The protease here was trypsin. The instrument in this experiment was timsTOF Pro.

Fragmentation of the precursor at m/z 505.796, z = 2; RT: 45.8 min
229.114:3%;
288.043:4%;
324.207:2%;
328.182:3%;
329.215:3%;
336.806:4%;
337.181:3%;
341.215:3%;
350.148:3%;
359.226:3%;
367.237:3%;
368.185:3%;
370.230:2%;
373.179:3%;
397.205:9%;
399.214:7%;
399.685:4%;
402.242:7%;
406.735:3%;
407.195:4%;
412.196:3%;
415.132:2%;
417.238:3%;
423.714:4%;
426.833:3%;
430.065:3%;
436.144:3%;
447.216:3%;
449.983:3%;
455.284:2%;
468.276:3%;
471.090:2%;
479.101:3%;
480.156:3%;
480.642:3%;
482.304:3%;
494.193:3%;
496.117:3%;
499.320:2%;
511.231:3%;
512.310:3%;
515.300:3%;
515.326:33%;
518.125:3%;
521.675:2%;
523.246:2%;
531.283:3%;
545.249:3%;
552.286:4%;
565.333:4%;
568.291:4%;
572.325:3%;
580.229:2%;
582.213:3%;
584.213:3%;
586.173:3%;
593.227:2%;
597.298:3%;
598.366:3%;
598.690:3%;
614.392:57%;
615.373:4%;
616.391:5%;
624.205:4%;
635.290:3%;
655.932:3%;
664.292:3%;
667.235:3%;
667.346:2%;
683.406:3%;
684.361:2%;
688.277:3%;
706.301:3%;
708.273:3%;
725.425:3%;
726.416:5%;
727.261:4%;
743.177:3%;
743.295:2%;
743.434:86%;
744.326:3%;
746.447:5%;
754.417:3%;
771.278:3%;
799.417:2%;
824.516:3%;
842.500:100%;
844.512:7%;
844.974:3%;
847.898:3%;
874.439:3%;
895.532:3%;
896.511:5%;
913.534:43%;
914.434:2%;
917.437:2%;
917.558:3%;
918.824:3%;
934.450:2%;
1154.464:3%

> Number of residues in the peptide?
9 amino acid residues.

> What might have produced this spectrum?
PAVEVLQVR, probability 99%

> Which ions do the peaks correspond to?
y3	402.242
y4	515.326
y5	614.392
y6	743.434
y7	842.500
y8	913.534
b4	397.205
y6-H2O	725.425
y6-NH3	726.416
y8-H2O	895.532
y8-NH3	896.511
int VE	229.114
int VEV	328.182
int VLQ	341.215

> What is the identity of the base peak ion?
The ion observed at m/z 842.500 is y7. It represents the last 7 residues (VEVLQVR), charge 1+.

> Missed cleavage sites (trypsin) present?
Zero.